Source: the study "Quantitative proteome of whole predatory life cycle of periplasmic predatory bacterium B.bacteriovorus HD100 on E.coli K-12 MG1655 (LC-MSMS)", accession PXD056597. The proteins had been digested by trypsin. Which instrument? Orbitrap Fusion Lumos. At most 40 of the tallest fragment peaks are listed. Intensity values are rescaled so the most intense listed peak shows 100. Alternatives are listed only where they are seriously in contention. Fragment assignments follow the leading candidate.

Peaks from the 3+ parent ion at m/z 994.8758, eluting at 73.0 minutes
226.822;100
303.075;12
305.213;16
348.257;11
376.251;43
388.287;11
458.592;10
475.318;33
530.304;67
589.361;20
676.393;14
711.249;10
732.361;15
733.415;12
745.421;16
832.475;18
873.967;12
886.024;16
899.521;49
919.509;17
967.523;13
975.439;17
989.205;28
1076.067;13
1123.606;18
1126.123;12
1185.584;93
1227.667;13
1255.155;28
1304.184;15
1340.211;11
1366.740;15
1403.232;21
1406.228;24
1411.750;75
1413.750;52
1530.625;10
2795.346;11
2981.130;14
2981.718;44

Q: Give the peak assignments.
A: 305.213 is cleaved tag, 348.257 is a1, 376.251 is b1, 475.318 is b2, 530.304 is y4, 589.361 is b3, 676.393 is b4, 732.361 is y6, 733.415 is b5, 832.475 is b6, 873.967 is y12++, 899.521 is b12++, 919.509 is b7, 975.439 is y8, 989.205 is prec-NH3+++, 1076.067 is y16++, 1123.606 is b9, 1126.123 is b16++, 1185.584 is y10, 1304.184 is y21++

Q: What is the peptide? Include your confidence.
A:
1. (tmtpro)-AVNSGVSGFLEK(tmtpro)PINESDLQNR (0.99)

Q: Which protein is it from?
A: Two component response regulator (Bd0429, Q6MQN2), residues 91 to 112.